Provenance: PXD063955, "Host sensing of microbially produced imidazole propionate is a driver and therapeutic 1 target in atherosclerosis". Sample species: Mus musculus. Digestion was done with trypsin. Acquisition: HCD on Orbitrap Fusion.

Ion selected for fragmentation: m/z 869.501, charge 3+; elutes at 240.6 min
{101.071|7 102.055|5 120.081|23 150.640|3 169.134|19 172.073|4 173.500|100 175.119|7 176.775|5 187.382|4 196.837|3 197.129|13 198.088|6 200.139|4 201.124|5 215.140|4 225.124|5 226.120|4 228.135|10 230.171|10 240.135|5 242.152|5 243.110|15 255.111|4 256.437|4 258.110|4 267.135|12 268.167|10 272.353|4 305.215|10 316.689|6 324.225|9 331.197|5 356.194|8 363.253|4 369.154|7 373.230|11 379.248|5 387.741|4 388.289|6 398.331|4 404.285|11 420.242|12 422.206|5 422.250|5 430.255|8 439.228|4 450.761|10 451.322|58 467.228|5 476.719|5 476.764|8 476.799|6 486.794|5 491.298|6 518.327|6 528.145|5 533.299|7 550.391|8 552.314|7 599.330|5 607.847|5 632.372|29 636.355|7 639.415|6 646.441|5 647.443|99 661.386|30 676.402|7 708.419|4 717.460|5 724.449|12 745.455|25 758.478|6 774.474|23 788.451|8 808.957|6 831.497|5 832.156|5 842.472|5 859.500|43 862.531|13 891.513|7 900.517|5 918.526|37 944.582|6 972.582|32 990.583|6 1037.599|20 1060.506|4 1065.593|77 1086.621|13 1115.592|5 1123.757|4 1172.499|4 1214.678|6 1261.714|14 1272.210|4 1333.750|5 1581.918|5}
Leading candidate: (+304.21)-DLQLSGFPVAGNLQSQPVK(+304.21)
Confidence in the match: 0.99
Competing matches: nothing close
PTMs: a TMTpro tag on the N-terminus and a TMTpro tag on K19
Calculated monoisotopic mass: 2605.4725 Da
Share of listed intensity explained: 51%
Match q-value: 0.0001
Observed mass: 2605.481 Da
Stretches of unproven order: L2-Q3, S5-G6, P8-V9, A10-Q14, S15-Q16
Peak assignments: 451.322 is y_1 +K(+304.21); 550.391 is y_2 +V; 647.443 is y_3 +P; 324.225 is y_3++; 862.531 is y_5 +SQ; 420.242 is b_1 +(+304.21)-D; 661.386 is b_3 +LQ; 774.474 is b_4 +L; 918.526 is b_6 +SG; 1065.593 is b_7 +F; 1261.714 is b_9 +PV; 758.478 is y_4-NH3; 972.582 is y_6-H2O; 486.794 is y_6-H2O++; 900.517 is b_6-H2O; 1037.599 is a_7; 169.134 is internal PV-CO; 172.073 is internal GN; 197.129 is internal PV; 200.139 is internal NL-CO; 201.124 is internal LS; 226.120 is internal QP; 228.135 is internal NL; 242.152 is internal LQ; 243.110 is internal AGN; 268.167 is internal PVA; 356.194 is internal NLQ; 439.228 is internal PVAGN; 552.314 is internal PVAGNL; 101.071 is Q immonium; 120.081 is F immonium; 305.215 is whole tag